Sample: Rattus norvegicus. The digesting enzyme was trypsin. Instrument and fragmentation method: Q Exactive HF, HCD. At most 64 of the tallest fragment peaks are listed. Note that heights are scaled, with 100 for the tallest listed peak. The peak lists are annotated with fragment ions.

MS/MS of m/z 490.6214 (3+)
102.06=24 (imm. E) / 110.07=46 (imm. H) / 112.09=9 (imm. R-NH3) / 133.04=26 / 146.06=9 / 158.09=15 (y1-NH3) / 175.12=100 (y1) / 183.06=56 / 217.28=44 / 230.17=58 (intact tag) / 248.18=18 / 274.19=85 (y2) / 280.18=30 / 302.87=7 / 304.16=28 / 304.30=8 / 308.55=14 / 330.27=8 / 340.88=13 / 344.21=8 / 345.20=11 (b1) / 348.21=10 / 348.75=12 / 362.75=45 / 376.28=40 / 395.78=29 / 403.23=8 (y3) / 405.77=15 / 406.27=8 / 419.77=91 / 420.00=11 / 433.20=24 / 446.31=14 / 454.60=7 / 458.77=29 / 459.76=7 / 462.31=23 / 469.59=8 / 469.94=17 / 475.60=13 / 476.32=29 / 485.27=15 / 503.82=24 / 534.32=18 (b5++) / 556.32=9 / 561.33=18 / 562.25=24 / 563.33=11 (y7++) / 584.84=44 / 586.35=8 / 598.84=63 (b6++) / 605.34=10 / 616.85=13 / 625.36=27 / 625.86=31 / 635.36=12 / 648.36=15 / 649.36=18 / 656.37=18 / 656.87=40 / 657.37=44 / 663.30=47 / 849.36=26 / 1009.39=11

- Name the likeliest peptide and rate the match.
  (+229.16)-DK(+229.16)HVEEVR [strong]

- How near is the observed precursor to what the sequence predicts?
  The deviation from the calculated m/z of 490.6207 is +1.4 ppm.